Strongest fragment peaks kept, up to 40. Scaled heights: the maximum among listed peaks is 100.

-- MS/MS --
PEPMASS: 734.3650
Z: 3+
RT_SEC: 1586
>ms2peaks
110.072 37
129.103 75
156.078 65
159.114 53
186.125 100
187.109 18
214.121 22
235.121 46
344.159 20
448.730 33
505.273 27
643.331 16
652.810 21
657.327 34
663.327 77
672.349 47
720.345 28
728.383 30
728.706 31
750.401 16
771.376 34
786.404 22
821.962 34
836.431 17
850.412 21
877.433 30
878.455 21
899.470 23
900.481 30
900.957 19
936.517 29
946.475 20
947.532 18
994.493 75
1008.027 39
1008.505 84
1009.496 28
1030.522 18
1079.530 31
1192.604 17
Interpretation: NVPHTGHEWLMKGAWLSTH
How sure: 90%
Elemental formula: C100H145N29O26S
Calculated mass: 2200.0636 Da
Bonds covered: 8 of 18
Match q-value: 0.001
From protein: sulfate adenylyltransferase (SAMN02745219_03055, A0A1M6L4S9)
Location: 196-214
Order taken from the database: N1-V2, P3-H4, T5-L10, G13-A14, W15-L16, S17-T18
Interpreted peaks: 186.125 -> a2, 663.327 -> y17^3, 994.493 -> y17^2, 156.078 -> y1, 110.072 -> immonium H, 771.376 -> y7, 877.433 -> y15^2, 899.470 -> y8, 214.121 -> b2, 344.159 -> y3, 1030.522 -> y9, 643.331 -> y5

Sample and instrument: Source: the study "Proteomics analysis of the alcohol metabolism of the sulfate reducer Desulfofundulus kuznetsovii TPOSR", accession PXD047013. Sample from Desulfofundulus sp. TPOSR. The sample: strain: TPOSR (DSM 110707); genome: GCF_011393055.1; material: cells; treatment: methanol (20 mM) as electron donor; time: mid-exponential phase. Digestion protease: trypsin. Precursors were fragmented using HCD; instrument: Orbitrap Exploris 480.